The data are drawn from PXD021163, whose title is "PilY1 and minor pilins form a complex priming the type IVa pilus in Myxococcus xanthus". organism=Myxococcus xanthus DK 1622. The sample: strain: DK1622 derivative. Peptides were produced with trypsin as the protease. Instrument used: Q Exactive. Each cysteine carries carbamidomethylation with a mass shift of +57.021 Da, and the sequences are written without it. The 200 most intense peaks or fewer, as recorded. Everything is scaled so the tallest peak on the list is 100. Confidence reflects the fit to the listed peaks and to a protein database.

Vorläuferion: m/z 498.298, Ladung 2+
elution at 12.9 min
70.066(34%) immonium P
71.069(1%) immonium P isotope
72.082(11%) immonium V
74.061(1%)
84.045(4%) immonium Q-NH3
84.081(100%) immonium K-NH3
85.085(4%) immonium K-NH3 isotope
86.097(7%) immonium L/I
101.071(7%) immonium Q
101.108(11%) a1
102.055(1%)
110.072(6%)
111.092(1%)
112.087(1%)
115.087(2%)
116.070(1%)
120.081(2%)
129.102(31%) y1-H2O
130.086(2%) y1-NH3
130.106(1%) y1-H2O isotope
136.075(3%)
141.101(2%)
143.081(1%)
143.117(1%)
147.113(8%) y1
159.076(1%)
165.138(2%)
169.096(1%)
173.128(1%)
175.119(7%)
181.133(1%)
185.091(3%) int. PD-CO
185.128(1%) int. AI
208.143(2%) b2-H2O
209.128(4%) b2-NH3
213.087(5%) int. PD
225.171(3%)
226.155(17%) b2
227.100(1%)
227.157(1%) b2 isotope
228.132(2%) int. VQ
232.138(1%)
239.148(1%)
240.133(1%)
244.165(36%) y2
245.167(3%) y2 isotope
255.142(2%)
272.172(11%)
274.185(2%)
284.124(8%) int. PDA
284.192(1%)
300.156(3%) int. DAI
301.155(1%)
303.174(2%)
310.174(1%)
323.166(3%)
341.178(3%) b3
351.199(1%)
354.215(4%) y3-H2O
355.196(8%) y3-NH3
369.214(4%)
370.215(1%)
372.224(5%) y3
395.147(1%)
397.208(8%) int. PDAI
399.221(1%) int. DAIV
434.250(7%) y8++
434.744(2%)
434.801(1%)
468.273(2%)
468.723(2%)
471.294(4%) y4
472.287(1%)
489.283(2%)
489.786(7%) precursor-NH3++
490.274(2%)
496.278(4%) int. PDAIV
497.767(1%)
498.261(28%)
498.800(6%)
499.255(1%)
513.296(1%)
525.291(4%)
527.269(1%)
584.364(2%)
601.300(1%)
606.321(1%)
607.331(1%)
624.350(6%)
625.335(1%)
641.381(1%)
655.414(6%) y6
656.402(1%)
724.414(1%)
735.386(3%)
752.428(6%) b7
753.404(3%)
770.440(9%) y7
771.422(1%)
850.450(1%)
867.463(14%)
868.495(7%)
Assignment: KPDAIVQPK, 99%
Modifications: none
Chemical formula: C45H78N12O13
Explained intensity: 70%
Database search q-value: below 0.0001
Protein match: TonB protein (MXAN_1449, Q1DCB7)
Residues: 85-93
Order taken from the database: A4-I5